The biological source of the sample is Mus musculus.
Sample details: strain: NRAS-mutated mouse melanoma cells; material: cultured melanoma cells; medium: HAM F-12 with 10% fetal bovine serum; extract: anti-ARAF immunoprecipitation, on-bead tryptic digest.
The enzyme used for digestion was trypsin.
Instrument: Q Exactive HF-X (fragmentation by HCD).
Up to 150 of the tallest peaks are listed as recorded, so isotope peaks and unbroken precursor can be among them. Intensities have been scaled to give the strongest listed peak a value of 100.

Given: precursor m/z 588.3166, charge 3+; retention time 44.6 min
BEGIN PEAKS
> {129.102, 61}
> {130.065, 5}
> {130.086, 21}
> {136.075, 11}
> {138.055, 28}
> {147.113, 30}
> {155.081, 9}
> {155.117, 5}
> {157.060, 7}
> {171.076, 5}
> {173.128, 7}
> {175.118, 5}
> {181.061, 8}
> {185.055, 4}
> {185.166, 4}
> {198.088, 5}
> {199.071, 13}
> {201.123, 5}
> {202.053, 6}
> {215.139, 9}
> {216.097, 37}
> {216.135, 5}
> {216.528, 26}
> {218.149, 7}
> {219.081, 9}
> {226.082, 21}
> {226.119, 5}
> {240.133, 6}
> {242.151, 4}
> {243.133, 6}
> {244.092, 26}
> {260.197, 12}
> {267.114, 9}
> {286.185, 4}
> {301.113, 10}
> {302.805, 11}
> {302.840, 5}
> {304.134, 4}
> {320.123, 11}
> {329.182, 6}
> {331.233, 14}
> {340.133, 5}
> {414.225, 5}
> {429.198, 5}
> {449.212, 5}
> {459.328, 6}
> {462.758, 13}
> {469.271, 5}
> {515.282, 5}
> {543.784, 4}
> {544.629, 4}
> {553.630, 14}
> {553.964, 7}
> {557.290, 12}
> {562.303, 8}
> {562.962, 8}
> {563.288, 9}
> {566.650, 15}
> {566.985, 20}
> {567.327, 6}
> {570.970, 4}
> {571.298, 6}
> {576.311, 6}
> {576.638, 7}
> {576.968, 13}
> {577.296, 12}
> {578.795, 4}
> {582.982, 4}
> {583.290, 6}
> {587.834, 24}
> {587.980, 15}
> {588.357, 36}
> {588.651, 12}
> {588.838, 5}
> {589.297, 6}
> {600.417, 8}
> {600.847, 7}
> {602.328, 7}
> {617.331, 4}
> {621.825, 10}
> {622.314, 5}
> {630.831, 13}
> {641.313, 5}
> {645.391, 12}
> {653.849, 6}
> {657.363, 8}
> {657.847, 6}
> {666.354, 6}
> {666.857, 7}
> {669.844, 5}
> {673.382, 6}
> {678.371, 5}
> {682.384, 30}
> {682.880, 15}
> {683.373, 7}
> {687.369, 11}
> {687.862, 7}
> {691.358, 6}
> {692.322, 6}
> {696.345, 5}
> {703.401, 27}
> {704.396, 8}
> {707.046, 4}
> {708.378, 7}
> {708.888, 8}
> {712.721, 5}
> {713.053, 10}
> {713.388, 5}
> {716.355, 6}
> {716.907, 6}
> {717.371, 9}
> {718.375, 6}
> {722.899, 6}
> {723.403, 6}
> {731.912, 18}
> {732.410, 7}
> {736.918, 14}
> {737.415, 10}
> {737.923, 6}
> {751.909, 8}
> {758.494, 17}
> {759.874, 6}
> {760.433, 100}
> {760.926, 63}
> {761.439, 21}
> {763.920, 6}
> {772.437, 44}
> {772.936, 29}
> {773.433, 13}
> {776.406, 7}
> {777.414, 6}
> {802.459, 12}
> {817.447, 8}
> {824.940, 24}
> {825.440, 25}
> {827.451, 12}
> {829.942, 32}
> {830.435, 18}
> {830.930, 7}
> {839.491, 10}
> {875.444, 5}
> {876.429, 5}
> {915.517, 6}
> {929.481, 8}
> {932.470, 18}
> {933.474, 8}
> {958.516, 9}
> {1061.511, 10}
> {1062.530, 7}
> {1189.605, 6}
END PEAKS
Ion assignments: 147.113: y1 +K; 260.197: y2 +L; 331.233: y3 +A; 459.328: y4 +K; 703.401: y6 +DE; 802.459: y7 +V; 600.847: y10(2+) +REL; 682.384: y11(2+) +Y; 731.912: y12(2+) +V; 760.433: y13(2+) +G; 824.940: y14(2+) +E; 244.092: b2 +NE; 301.113: b3 +G; 129.102: y1-H2O; 130.086: y1-NH3; 673.382: y11-H2O(2+); 722.899: y12-H2O(2+); 751.909: y13-NH3(2+); 226.082: b2-H2O; 216.097: a2; 329.182: int. EKA; 449.212: int. YRE; 136.075: Imm-Y; 682.880: y11(2+) isotope; 723.403: y12-H2O(2+) isotope; 732.410: y12(2+) isotope; 825.440: y14(2+) isotope
Peptide: NEGVYRELVDEKALK (0.99)
Modified residues: none | Chemical formula: C77H127N21O26 | Calculated monoisotopic mass: 1761.9261 Da | Mass error: +1.1 ppm | Explained intensity: 32% | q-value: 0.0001 | Protein's organism: Mus musculus